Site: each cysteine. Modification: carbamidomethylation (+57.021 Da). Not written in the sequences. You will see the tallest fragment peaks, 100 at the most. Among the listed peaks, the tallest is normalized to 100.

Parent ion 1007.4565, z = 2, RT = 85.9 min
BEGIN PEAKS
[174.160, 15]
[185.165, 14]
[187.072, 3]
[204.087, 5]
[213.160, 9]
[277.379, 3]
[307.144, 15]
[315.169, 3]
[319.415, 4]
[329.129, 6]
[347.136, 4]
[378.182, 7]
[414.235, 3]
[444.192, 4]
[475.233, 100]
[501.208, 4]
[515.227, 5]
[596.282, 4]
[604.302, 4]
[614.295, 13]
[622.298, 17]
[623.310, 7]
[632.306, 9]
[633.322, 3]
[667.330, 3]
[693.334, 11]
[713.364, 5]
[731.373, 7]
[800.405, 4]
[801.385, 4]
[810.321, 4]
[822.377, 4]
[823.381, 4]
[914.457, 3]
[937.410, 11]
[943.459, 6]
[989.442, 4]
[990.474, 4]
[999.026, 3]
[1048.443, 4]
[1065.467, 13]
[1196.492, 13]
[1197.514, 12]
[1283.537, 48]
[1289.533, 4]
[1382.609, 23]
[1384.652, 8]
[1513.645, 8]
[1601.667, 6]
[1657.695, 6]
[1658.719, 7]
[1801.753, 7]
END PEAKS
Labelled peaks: 307.144 y2 | 378.182 y3 | 475.233 y4 | 622.298 y5 | 693.334 y6 | 822.377 y7 | 937.410 y8 | 1065.467 y9 | 1196.492 y10 | 1283.537 y11 | 1382.609 y12 | 1513.645 y13 | 1657.695 y15 | 1801.753 y17 | 213.160 b2 | 414.235 b5 | 632.306 b7 | 731.373 b8 | 1048.443 y9-NH3 | 614.295 b7-H2O | 713.364 b8-H2O | 800.405 b9-H2O | 185.165 a2 | 329.129 int(PAC) | 347.136 int(SMQ) | 823.381 y7 13C
Likeliest peptide: VLGSGSMVSMQDEAFPACK [confident]
Formula: C84H136N22O29S3 | Precursor error: -1.1 ppm | Matched intensity: 74% | Bonds covered: 15 of 18 | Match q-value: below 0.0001 | Neutral mass: 2012.898 Da | Stretches of unproven order: V1-L2, G3-S4, C18-K19

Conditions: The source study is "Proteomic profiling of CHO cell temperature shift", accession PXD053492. Sampled organism(s): Cricetulus griseus. Recorded for this sample: strain: CHO-K1 (monoclonal antibody producing); material: cells; medium: SFM-II; treatment: 37 °C (no shift). The peptides come from proteins digested with trypsin. The spectra come from Orbitrap Eclipse, and fragmentation was by HCD.